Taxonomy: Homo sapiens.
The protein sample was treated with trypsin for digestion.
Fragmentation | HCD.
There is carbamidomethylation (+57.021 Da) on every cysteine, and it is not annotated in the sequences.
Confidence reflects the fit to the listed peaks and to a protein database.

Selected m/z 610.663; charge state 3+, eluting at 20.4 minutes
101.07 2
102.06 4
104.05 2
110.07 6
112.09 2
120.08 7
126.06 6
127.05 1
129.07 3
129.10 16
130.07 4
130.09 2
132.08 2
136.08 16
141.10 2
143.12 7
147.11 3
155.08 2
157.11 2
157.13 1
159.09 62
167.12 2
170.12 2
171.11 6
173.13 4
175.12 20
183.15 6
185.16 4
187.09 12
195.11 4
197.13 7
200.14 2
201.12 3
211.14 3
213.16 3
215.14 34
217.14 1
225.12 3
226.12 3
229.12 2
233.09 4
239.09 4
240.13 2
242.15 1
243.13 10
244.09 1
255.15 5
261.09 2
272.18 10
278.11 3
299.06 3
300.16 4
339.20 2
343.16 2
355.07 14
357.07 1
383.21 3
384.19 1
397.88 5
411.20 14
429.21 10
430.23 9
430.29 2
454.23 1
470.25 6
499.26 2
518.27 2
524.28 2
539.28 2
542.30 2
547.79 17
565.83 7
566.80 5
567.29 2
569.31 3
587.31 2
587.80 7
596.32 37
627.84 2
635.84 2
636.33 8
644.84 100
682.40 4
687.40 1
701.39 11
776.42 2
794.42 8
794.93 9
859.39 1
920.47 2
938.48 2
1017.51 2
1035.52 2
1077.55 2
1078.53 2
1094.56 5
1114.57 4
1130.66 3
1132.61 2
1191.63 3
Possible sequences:
- EIWLPPPQFYEVRR: very high
Formula: C88H128N22O21; Explained intensity: 65%; Organism: Homo sapiens; Residues the ladder does not order: E1-I2, Q8-E11, V12-R13
Identified fragments:
- y10^2, 644.84
- immonium W, 159.09
- y9^2, 596.32
- a2, 215.14
- y1, 175.12
- y8^2, 547.79
- immonium Y, 136.08
- b3-H2O, 411.20
- y11^2, 701.39
- b2, 243.13
- b3, 429.21
- y12^2 M+1, 794.93
- y10-NH3^2, 636.33
- y12^2, 794.42
- y9-NH3^2, 587.80
- immonium F, 120.08
- internal-LP-CO, 183.15
- y8, 1094.56
- a1, 102.06
- internal-PP, 195.11
- internal-LP, 211.14
- y9, 1191.63
- b2-H2O, 225.12
- internal-PQ, 226.12
- internal-EV-CO, 201.12
- internal-PPPQF, 567.29
- y10-H2O^2, 635.84
- y9-H2O^2, 587.31
- b4, 542.30
- y8-NH3, 1077.55
- immonium R-NH3, 112.09
- y8-NH3^2, 539.28
- immonium Q, 101.07
- internal-EV, 229.12
- b4-H2O, 524.28
- y7^2, 499.26
- y1-H2O, 157.11
- y3, 430.29
- internal-PP-CO, 167.12